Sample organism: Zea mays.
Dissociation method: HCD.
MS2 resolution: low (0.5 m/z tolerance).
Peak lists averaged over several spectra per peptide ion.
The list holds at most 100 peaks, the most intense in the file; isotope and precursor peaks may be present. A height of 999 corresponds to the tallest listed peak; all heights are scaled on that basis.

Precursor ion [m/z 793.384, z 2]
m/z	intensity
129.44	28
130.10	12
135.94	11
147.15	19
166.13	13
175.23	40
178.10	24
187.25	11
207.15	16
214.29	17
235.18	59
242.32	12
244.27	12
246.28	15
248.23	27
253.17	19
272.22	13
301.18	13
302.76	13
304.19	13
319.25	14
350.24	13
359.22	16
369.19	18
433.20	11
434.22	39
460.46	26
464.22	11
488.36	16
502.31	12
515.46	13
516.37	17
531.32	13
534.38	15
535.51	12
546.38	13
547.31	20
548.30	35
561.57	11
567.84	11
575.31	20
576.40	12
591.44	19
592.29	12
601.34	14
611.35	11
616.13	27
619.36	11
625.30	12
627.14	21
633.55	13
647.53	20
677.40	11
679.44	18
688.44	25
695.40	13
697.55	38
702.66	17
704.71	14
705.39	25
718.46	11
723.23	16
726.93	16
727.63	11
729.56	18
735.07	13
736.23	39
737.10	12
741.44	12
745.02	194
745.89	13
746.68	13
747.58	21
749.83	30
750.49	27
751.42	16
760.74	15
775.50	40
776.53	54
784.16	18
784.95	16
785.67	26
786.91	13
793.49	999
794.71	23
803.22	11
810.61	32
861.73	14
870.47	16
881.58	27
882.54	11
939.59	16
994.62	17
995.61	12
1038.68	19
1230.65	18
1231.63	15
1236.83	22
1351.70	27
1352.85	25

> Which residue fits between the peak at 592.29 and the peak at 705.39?
Taking the difference yields 113.10, in agreement with leucine or isoleucine (L/I), residue mass 113.08.

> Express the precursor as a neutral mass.
1584.753 Da = 2 × (m/z − 1.00728).

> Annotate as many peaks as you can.
* 130.10 = y1-NH3+
* 147.15 = y1+
* 207.15 = a2+
* 235.18 = b2+
* 248.23 = y2+
* 350.24 = b3+
* 359.22 = y3-H2O+
* 434.22 = y4+
* 464.22 = b4+
* 531.32 = y5-NH3+
* 548.30 = y5+
* 575.31 = b5-NH3+
* 592.29 = b5+
* 647.53 = y6+
* 677.40 = a6+
* 688.44 = b6-NH3+
* 705.39 = b6+
* 745.02 = y13++
* 776.53 = b7+
* 881.58 = y8+
* 882.54 = y8+ isotope
* 939.59 = b8+
* 994.62 = y9+
* 995.61 = y9+ isotope
* 1038.68 = b9+
* 1351.70 = y12+
* 1352.85 = y12+ isotope

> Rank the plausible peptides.
PHDNQLAYVNGETK - 99%

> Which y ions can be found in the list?
y1, y2, y4, y5, y6, y8, y9, y12 and y13.